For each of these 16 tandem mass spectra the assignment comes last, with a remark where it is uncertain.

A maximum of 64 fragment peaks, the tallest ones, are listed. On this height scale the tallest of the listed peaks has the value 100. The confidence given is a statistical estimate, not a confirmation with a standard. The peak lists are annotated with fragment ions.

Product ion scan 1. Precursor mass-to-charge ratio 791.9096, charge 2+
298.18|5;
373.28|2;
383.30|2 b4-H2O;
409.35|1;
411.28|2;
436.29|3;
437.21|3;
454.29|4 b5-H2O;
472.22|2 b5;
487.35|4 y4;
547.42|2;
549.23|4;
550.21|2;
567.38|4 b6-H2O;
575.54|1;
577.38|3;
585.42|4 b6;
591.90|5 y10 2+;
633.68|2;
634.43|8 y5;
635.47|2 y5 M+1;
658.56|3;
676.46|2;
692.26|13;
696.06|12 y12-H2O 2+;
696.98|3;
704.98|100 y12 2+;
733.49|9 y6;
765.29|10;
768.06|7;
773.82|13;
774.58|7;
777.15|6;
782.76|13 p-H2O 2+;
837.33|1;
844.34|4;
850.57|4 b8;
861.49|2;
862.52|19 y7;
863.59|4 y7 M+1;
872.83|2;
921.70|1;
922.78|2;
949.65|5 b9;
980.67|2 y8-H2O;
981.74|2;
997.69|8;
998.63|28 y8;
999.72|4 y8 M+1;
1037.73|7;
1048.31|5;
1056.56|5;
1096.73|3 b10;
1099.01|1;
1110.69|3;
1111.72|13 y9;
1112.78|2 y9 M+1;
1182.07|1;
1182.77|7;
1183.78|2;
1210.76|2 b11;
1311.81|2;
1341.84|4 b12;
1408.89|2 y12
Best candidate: SSPEAIK[+8.0142]EVFNMSK[+8.0142]
P(correct): 99%

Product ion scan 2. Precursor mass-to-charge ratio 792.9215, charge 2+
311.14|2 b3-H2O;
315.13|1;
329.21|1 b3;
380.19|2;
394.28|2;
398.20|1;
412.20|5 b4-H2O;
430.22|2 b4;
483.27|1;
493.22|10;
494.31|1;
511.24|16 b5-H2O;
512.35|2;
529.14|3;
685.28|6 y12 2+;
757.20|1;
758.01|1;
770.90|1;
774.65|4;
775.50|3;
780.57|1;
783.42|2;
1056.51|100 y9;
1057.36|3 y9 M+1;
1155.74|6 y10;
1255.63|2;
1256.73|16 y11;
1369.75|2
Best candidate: NTITVPYNDLDALK[+8.0142]
P(correct): 90%

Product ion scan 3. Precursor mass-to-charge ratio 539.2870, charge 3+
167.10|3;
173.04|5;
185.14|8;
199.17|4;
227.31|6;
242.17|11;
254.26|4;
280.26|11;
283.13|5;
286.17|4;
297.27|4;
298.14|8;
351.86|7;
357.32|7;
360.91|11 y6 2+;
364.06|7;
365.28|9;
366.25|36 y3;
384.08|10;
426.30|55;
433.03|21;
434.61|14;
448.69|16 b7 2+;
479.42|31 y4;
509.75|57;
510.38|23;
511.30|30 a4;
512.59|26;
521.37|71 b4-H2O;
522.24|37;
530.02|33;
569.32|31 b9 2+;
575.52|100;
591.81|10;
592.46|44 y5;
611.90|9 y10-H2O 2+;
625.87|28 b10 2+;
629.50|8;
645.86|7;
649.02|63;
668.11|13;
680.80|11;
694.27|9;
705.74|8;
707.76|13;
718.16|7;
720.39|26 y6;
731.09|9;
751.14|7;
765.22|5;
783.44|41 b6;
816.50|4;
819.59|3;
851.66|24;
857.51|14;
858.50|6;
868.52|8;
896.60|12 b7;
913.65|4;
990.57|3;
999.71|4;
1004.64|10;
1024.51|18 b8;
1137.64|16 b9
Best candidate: IFDYEDIQLIPNK[+8.0142]
P(correct): 99%

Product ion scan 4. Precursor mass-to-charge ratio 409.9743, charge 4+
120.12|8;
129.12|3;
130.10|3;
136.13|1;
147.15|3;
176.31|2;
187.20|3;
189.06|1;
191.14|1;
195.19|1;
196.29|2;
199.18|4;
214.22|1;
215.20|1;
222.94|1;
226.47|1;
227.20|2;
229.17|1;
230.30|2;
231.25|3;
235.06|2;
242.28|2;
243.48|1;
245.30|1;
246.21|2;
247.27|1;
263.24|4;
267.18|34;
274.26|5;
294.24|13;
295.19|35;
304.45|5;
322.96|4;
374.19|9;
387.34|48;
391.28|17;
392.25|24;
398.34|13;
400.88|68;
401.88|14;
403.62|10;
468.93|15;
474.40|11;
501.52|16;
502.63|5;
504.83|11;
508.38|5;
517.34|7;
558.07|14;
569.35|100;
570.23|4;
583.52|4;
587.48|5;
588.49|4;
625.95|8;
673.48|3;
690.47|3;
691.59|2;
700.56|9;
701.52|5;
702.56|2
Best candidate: none found

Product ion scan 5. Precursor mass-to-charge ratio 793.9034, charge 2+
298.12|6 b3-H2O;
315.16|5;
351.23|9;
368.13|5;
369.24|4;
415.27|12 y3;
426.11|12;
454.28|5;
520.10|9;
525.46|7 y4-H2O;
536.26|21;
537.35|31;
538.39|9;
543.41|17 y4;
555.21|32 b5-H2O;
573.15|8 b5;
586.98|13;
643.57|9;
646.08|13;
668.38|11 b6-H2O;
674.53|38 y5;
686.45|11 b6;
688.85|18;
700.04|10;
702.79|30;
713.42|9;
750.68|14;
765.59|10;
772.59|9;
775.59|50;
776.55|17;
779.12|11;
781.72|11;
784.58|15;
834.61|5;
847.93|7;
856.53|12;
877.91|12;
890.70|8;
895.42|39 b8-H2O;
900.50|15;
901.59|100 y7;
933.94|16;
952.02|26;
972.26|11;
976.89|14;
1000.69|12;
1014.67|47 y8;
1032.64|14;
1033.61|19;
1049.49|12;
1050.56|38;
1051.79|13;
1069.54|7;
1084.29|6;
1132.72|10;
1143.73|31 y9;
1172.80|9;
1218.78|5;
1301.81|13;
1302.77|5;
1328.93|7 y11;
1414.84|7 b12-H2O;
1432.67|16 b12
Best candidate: EEGQEINLMQFIK[+8.0142]
P(correct): 99%

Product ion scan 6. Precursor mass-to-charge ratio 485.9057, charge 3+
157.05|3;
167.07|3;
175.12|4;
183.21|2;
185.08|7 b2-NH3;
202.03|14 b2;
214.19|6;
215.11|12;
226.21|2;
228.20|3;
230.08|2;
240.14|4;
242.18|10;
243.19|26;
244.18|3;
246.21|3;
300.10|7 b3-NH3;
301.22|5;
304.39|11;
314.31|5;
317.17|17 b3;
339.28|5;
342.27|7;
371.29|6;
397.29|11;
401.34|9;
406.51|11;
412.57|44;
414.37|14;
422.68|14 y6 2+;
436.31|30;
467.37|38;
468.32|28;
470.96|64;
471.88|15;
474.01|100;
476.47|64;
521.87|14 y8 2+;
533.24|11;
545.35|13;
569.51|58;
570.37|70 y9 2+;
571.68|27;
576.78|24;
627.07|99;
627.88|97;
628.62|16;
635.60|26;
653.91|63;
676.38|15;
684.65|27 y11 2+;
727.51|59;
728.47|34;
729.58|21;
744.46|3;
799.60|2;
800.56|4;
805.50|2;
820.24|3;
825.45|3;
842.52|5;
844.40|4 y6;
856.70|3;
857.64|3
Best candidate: SNDPVVYLEHM[+15.9949]K[+8.0142]
P(correct): 98%

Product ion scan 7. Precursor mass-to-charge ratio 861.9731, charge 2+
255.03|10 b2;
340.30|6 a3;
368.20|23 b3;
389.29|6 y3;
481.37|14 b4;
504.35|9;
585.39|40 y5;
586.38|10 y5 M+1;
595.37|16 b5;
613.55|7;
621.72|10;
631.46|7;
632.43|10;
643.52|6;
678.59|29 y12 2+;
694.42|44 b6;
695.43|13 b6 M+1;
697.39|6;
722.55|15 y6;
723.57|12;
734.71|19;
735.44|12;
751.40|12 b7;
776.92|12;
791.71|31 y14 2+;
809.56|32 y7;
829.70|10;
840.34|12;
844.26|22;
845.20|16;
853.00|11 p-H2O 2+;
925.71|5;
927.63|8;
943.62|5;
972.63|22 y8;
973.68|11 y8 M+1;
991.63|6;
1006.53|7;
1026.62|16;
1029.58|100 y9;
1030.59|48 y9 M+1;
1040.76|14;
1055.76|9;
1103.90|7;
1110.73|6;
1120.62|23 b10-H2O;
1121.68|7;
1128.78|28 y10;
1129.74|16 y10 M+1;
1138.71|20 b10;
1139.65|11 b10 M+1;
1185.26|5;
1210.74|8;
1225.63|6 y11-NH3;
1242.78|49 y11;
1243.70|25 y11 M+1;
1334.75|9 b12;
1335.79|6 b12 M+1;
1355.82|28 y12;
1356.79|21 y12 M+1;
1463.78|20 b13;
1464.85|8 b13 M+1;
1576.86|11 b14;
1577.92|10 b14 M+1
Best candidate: [+26.0157]-DLILNVGYSHPVEIK
P(correct): 90%

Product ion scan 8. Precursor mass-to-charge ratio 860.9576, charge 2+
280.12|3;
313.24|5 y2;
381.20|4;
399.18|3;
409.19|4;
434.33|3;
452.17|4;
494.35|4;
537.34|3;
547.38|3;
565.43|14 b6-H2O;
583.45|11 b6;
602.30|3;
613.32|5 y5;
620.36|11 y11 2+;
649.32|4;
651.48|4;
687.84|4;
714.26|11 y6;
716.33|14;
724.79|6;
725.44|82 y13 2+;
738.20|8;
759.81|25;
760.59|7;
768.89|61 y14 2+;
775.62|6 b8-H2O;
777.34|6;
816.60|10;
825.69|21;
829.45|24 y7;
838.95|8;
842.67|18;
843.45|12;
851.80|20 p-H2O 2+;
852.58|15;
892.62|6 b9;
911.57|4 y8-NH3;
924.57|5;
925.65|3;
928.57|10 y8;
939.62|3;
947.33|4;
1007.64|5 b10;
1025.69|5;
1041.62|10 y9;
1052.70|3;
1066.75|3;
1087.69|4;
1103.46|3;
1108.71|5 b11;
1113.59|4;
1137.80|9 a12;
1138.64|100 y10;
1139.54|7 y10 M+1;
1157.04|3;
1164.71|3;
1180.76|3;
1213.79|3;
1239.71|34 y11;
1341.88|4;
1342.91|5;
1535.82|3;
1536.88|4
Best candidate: IASPITPLVDTGNEQR[+10.0083]
P(correct): 99%

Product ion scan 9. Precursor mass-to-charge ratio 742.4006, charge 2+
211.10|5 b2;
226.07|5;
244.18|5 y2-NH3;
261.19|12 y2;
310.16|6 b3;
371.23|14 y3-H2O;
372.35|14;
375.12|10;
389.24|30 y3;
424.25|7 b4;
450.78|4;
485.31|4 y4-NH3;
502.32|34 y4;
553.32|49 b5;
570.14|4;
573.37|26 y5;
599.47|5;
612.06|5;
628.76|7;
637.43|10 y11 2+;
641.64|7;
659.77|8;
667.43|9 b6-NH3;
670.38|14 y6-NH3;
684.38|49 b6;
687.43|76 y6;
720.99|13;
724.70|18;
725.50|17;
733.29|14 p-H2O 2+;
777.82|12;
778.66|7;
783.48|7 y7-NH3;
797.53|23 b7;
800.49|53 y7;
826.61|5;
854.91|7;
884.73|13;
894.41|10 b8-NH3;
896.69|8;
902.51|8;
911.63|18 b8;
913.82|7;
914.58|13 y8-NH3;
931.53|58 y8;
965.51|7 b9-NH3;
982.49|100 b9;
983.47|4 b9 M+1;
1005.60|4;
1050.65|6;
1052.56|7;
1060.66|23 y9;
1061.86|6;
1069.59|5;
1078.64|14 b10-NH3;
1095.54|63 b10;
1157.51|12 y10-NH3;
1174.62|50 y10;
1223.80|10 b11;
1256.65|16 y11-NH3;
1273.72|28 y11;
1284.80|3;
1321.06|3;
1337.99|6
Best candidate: [+26.0157]-LAVNEMLNAIQNK
P(correct): 90%

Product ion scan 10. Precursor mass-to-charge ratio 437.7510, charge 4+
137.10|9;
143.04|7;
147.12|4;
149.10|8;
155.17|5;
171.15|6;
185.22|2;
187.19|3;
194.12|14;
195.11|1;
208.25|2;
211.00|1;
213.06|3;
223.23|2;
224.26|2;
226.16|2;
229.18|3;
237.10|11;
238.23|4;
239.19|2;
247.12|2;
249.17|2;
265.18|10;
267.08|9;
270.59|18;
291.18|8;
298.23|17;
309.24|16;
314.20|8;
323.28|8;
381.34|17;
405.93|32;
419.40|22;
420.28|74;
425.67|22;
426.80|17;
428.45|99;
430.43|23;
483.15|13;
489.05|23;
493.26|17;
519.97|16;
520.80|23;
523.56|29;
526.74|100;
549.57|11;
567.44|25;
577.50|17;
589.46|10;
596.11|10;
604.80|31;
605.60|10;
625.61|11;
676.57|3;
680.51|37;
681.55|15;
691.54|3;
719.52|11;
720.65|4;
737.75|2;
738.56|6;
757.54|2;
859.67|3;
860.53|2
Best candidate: not identified

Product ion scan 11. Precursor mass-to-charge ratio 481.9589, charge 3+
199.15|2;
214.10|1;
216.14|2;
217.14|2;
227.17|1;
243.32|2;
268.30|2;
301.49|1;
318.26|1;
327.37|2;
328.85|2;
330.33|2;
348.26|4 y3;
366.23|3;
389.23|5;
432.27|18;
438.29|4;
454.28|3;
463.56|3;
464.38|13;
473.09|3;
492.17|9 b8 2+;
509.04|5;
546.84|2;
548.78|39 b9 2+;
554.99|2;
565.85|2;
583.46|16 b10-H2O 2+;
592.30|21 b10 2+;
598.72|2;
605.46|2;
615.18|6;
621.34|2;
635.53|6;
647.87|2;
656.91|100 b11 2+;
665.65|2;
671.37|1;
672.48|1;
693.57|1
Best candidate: R[+10.0083]R[+10.0083]PMIIPVISEI
P(correct): 35%

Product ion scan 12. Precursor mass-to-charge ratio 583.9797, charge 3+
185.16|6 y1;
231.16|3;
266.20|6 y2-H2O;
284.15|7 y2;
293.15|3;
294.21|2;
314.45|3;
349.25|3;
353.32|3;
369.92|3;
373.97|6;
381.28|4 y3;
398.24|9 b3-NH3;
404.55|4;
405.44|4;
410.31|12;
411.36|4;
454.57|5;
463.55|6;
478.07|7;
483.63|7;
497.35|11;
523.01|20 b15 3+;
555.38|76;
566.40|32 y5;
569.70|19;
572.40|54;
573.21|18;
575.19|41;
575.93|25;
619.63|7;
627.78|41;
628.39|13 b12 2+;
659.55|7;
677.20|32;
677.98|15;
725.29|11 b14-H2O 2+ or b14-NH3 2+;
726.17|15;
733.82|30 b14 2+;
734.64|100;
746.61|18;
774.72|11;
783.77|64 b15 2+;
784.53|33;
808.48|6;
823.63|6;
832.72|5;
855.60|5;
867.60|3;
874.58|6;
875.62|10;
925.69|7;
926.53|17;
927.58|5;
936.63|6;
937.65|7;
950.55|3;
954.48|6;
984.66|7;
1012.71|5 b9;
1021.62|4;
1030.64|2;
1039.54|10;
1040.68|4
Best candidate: DK[+8.0142]YR[+10.0083]VGTSSTAANPVR[+10.0083]
P(correct): 30%
Competing matches: SPVNVMQTYTVKPGTK 15%
The fragments do not clearly separate these candidates.

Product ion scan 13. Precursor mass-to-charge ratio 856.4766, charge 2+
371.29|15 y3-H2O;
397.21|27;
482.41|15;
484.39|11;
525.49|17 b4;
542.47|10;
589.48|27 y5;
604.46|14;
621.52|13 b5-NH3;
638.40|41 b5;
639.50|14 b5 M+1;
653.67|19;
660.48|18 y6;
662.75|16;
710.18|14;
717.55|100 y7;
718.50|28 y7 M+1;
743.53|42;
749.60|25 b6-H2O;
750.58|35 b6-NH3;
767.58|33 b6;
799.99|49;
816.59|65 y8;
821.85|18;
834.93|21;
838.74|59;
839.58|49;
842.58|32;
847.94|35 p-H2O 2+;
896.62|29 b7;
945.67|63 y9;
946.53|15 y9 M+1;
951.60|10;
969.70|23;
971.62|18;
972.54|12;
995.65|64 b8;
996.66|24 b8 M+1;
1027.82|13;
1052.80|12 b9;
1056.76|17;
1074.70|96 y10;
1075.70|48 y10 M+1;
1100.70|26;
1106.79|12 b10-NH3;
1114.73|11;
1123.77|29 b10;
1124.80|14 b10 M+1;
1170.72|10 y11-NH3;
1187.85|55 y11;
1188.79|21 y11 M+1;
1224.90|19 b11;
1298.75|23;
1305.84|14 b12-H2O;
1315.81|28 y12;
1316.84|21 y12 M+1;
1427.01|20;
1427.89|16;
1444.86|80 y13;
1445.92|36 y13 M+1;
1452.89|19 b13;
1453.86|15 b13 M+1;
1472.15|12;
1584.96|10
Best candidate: [+26.0157]-LKEQLEEVGATVEIK
P(correct): 30%
Competing matches: [+26.0157]-LKEQLEEVGATVELK 30%
Mass alone cannot separate the I and L versions.

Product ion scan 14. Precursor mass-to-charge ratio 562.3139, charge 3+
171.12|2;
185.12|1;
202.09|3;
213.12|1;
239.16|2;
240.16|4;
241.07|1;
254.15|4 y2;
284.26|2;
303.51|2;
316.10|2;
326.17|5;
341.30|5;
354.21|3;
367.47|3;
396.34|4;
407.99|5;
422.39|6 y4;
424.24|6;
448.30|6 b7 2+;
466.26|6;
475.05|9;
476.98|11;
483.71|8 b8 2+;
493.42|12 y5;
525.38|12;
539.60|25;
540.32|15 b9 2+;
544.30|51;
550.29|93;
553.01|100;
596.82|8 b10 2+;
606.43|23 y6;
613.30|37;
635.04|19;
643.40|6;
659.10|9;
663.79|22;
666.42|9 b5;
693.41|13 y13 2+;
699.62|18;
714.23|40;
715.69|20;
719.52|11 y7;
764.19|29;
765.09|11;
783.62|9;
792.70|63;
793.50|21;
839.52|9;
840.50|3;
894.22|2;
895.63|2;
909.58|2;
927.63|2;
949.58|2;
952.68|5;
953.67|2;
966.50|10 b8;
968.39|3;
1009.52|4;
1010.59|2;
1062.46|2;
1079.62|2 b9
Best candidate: WIDK[+8.0142]DNDALIAPAVK[+8.0142]
P(correct): 85%

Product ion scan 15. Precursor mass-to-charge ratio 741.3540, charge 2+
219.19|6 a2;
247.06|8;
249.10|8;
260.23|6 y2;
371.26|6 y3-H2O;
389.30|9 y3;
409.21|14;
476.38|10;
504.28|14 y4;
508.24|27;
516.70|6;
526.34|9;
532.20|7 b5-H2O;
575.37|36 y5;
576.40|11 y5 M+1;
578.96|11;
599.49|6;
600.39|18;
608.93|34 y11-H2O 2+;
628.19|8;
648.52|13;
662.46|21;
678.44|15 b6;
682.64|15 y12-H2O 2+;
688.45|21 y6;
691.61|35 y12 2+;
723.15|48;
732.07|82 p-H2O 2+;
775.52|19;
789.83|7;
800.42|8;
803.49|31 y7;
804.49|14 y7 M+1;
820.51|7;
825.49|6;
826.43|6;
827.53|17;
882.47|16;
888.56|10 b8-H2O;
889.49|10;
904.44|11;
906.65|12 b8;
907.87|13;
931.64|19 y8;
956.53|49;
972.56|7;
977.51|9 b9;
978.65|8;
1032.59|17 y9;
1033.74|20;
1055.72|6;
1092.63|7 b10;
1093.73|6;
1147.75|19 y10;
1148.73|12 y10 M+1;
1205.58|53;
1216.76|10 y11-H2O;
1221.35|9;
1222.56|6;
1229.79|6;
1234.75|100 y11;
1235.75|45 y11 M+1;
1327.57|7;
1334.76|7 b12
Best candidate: VFSDTQDIADELK with an M+1 precursor
P(correct): 85%

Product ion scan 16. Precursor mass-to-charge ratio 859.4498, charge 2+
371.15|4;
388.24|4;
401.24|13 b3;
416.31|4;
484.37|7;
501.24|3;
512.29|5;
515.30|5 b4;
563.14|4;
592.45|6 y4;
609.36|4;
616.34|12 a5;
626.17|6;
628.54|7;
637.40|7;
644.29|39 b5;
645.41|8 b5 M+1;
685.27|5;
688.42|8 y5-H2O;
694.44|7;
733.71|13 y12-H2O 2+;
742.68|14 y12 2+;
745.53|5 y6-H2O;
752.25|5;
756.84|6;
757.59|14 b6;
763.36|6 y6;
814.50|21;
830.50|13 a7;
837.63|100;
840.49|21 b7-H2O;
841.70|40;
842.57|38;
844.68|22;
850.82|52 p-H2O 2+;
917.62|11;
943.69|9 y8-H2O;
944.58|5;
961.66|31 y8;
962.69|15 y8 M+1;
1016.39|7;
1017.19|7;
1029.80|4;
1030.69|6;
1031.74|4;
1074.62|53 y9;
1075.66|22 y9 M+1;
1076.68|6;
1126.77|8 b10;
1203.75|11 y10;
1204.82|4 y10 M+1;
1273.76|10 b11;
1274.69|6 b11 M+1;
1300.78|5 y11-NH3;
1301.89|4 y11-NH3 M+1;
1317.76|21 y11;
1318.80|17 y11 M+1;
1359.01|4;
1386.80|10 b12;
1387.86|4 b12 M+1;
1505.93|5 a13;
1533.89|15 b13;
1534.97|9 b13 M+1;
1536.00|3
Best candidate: SFR[+10.0083]NEITPGNFIFR[+10.0083]
P(correct): 99%

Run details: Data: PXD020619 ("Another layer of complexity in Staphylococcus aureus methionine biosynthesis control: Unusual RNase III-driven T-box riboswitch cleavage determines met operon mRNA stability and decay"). The analysed material came from Staphylococcus aureus subsp. aureus str. Newman. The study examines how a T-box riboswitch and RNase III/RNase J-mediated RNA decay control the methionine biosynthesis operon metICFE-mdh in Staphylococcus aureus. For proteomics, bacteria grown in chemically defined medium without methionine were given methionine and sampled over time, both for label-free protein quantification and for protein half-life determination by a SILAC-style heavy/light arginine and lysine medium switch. Digest: trypsin. Expect fragment mass errors of up to 0.5 m/z.